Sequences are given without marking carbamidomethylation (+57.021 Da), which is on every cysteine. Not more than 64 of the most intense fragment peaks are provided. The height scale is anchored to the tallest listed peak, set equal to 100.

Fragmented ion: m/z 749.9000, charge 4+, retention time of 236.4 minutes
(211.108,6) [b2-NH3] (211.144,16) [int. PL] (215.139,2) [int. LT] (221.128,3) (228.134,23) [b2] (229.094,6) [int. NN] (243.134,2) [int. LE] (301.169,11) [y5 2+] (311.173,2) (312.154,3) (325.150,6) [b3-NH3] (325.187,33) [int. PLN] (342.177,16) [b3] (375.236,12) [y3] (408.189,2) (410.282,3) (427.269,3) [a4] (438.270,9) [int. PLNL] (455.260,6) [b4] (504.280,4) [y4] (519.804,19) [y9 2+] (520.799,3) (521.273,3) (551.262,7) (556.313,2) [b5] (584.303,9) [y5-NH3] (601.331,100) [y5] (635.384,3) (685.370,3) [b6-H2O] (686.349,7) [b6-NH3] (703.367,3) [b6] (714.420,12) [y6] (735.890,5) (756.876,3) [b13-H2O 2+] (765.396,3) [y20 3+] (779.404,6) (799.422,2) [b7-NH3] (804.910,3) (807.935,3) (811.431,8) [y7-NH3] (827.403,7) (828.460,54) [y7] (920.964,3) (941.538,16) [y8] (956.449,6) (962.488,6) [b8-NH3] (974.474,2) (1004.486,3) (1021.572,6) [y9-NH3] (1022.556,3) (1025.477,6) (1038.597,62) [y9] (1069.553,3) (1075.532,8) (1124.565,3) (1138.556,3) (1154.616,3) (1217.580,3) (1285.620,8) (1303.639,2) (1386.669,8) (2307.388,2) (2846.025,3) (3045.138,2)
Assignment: LNNLTFLYLDHN[Deamidated]ALESVPLNLPESLR (50%); alternatively LNNLTFLYLDHNALESVPLNLPESLR as its M+1 isotope (40%)
The 1 Da shift has two readings: isotope or deamidation.
From protein: Mimecan (OGN, P20774); Neutral mass: 2995.571 Da

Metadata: The biological source of the sample is Homo sapiens. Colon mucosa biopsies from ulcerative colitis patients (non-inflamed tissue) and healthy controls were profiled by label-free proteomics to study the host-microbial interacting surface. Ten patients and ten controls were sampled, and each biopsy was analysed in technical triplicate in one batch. Conditions of this sample: material: colon mucosa biopsy (sigmoid); clinical group: healthy control; method: nanoLC C18, Q Exactive Plus, positive DDA, label-free. Enzyme used for proteolysis: trypsin. The experiment used HCD for fragmentation.